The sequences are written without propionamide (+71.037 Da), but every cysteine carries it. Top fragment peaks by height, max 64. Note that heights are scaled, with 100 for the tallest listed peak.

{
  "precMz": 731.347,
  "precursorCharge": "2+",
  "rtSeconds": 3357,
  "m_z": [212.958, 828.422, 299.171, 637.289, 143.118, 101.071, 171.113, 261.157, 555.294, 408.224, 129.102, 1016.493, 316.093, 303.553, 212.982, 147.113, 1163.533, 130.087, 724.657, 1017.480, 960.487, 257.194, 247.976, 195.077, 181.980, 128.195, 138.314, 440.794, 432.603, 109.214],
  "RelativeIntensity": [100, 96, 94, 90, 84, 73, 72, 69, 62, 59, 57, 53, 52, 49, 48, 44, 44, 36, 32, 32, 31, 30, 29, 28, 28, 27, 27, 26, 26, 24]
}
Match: AVQM[Oxidation]GMSSVFFNK (strong)
Modifications: oxidation on M4
Elemental formula: C64H100N16O19S2
Bonds covered: 8 of 12
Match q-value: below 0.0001
Source protein: 10-formyltetrahydrofolate dehydrogenase (ALDH1L1, E1BMG9)
Location: 691-703
Protein's organism: Bos taurus
Neutral mass: 1460.679 Da
Assignments:
m/z 147.113: y1
m/z 261.157: y2
m/z 408.224: y3
m/z 555.294: y4
m/z 828.422: y7
m/z 1016.493: y9
m/z 1163.533: y10
m/z 171.113: b2
m/z 299.171: b3
m/z 129.102: y1-H2O
m/z 130.087: y1-NH3
m/z 637.289: y11-H2O++
m/z 143.118: a2
m/z 101.071: imm(Q)

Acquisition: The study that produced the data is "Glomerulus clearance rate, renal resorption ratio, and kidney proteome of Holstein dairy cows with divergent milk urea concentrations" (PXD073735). This sample is of Bos taurus origin. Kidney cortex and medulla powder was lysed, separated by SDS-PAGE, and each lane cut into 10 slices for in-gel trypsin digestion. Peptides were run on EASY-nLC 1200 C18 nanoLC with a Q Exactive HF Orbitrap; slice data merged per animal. Recorded for this sample: strain: German Holstein; material: kidney cortex and medulla; medium: total mixed ration, 15% crude protein. The proteins were cleaved with trypsin. The instrument in this experiment was Q Exactive HF.